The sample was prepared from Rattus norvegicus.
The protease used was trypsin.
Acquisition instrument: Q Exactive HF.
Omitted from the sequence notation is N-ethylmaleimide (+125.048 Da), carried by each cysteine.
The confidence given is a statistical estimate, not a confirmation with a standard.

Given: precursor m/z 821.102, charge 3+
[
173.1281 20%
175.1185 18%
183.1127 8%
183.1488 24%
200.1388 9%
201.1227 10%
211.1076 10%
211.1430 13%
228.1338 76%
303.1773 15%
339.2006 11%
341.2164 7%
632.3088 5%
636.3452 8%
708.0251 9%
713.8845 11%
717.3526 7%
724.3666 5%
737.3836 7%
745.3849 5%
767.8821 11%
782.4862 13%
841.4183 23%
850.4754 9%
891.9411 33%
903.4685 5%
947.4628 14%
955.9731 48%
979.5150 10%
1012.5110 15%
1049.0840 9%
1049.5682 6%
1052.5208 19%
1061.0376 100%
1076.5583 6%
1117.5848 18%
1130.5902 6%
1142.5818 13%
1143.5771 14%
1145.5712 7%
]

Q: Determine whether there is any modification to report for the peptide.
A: No, nothing to report.

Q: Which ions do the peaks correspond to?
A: 175.1185 -> y1 +R, 303.1773 -> y2 +Q, 717.3526 -> y6, 632.3088 -> y10^2, 724.3666 -> y12^2 +AL, 767.8821 -> y13^2 +S, 841.4183 -> y14^2 +F, 891.9411 -> y15^2 +T, 955.9731 -> y16^2 +Q, 1012.5110 -> y17^2 +I, 1061.0376 -> y18^2 +P, 1117.5848 -> y19^2 +L, 745.3849 -> y19^3, 228.1338 -> b2 +IN, 341.2164 -> b3 +L, 947.4628 -> y16-17^2, 1052.5208 -> y18-17^2, 211.1076 -> b2-17, 200.1388 -> a2, 183.1488 -> int(LP-28), 211.1430 -> int(LP), 339.2006 -> int(PIQ)

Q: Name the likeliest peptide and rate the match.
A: INLPIQTFSALNFRETSPEQR
Match confidence: 99%